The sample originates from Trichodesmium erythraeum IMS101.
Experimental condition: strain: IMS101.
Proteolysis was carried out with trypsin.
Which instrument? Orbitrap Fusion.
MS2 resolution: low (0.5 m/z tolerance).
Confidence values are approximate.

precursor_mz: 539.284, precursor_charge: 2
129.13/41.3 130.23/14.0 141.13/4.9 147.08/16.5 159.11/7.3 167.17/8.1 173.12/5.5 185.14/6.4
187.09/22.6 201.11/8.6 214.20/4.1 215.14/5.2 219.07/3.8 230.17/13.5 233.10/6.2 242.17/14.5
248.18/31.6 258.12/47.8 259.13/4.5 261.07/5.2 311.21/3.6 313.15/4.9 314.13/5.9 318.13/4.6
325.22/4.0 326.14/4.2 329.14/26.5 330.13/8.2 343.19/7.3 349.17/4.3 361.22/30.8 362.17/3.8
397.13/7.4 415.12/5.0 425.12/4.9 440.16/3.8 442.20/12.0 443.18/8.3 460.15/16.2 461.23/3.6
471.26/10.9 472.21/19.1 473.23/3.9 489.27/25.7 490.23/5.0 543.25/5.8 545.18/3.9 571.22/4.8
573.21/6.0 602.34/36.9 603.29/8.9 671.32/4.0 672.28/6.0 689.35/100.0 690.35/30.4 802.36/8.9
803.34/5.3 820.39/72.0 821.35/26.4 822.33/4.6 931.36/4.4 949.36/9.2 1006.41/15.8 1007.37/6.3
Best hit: AGEMSLQITK, very strong, 99%
PTMs: none; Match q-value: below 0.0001; Precursor neutral mass: 1076.553 Da; Residues whose order the peaks leave open: none
Peaks accounted for:
y(1) +K 147.08
y(2) +T 248.18
y(3) +I 361.22
y(4) +Q 489.27
y(5) +L 602.34
y(6) +S 689.35
y(7) +M 820.39
y(8) +E 949.36
y(9) +G 1006.41
b(2) +AG 129.13
b(3) +E 258.12
y(3)-H2O 343.19
y(4)-H2O 471.26
y(4)-NH3 472.21
y(6)-H2O 671.32
y(6)-NH3 672.28
b(6)-H2O 571.22
a(3) or y(2)-H2O 230.17
a(8) or y(7)-H2O 802.36
y(3) iso1 362.17
y(4)-NH3 iso1 473.23
y(4) iso1 490.23
y(5) iso1 603.29
y(6) iso1 690.35
y(7) iso1 821.35
y(9) iso1 1007.37